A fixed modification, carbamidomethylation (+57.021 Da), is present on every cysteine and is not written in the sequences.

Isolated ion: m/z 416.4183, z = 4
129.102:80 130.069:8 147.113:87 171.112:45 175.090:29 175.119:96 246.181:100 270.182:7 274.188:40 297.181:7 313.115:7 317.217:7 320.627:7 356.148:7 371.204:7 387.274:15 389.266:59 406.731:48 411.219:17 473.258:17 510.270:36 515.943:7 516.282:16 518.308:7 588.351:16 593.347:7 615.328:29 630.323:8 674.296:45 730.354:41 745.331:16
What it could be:
* MAGMDHGSMAGMDHSK (0.90)
PTMs: none
Theoretical neutral mass: 1661.6419 Da
Precursor error: +1.3 ppm
Matched intensity: 29%
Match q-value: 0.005
Source protein: Copper resistance protein A (copA-II, Q88C03)
Organism: Pseudomonas putida
Measured neutral mass: 1661.644 Da
Interpreted peaks: 129.102 (y1-H2O), 147.113 (y1), 175.090 (a2), 313.115 (b6-H2O²⁺), 371.204 (y3), 674.296 (y6), 745.331 (y7)

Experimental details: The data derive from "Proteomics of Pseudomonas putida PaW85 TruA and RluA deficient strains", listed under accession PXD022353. Sample species: Pseudomonas putida KT2440. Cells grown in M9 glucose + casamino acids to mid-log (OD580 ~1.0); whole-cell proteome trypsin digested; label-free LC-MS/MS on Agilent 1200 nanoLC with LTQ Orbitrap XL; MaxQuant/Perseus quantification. Conditions of this sample: strain: PaW85 (KT2440 isogenic); material: whole cells; genotype: wild type; medium: M9 glucose + casamino acids; time: mid-log phase. Proteins were subjected to digestion with trypsin. Instrument = LTQ Orbitrap XL.